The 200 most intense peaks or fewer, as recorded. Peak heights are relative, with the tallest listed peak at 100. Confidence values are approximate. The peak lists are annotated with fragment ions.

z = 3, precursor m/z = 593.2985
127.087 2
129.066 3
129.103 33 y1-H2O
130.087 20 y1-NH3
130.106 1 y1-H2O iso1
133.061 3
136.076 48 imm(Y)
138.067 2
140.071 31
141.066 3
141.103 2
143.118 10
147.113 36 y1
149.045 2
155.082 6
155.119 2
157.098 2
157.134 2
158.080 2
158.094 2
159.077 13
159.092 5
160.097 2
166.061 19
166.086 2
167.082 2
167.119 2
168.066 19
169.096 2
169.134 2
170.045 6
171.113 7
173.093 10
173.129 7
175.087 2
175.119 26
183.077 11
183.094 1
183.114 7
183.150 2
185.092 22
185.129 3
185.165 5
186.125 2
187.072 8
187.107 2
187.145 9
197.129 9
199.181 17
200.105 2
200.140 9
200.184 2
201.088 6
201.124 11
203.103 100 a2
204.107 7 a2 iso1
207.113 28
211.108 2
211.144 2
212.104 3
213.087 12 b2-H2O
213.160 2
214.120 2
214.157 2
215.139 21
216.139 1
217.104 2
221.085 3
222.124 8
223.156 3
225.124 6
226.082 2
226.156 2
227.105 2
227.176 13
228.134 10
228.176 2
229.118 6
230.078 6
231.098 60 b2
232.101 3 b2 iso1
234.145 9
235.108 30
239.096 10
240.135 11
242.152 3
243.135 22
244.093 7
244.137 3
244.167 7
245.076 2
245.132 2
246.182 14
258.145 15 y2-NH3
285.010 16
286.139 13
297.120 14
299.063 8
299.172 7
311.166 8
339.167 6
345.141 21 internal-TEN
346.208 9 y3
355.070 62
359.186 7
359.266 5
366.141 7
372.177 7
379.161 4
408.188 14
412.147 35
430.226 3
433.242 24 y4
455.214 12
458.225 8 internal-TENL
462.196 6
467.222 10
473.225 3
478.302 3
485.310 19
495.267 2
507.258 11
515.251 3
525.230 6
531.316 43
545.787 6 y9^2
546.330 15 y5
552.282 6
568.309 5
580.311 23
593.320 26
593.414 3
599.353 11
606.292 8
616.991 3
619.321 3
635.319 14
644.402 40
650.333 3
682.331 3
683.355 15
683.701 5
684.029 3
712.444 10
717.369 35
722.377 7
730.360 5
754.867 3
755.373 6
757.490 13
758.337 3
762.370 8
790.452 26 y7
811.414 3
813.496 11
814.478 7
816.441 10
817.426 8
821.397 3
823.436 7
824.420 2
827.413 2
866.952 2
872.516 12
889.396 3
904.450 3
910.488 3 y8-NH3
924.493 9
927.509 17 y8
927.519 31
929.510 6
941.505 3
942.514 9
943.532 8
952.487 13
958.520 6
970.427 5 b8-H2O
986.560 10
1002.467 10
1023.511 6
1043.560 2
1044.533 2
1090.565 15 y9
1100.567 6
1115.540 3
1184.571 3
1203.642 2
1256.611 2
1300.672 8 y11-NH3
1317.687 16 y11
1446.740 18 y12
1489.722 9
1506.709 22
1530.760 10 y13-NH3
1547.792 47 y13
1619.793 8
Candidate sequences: {"TETENLYHMLLSAQK": 0.99}
Modified residues: none; Chemical formula: C77H124N20O26S; Neutral mass: 1776.874 Da

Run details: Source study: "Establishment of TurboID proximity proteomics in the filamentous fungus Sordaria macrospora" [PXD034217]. The sample is from Sordaria macrospora. Experimental condition: material: mycelium; medium: Sordaria Westergaard's medium with 50 nM biotin and 40 mg/L arginine; time: 4 days growth; treatment: biotin boost 10 µM, 30 min; extract: biotin affinity purification (Strep-Tactin). The proteins had been digested by trypsin. MS/MS acquired on Q Exactive HF. Where isotope peaks gave a fragment's charge, it was converted to its singly charged m/z.